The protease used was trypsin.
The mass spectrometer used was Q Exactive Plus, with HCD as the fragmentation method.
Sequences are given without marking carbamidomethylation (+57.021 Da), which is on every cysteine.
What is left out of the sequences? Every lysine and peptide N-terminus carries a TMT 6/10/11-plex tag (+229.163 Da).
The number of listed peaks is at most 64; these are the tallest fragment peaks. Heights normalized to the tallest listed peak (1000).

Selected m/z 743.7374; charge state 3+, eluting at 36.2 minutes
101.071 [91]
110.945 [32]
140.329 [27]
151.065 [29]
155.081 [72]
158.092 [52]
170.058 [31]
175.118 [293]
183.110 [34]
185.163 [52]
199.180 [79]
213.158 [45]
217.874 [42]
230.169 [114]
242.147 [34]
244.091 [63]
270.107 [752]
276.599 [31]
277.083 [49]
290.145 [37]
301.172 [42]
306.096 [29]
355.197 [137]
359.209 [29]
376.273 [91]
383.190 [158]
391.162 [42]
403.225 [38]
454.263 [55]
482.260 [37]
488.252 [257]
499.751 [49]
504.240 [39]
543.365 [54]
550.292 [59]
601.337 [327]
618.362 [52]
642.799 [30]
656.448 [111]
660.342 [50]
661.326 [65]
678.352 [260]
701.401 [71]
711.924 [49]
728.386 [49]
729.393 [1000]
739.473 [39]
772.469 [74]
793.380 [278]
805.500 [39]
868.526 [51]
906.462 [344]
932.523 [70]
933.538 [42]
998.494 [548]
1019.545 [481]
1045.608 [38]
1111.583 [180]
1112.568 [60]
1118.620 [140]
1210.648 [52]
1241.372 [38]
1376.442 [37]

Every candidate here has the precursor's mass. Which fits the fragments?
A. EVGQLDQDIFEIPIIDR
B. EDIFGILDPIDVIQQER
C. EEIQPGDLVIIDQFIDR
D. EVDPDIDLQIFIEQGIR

EEIQPGDLVIIDQFIDR, choice C.

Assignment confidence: 99%
Peak identities: imm(Q) (101.071), int PG (155.081), y1-NH3 (158.092), y1 (175.118), int LV-CO (185.163), int LV (213.158), tag ion (230.169), int IQ (242.147), int DQ (244.091), int PGD (270.107), y2 (290.145), b1 (359.209), int PGDL (383.190), int DQF (391.162), y3 (403.225), int PGDLV (482.260), b2 (488.252), int IDQF (504.240), y4 (550.292), b3 (601.337), y5-H2O (660.342), y5-NH3 (661.326), y5 (678.352), a4 (701.401), b4 (729.393), y6 (793.380), y7 (906.462), b7 (998.494), y8 (1019.545), b8 (1111.583), y9 (1118.620), b9 (1210.648)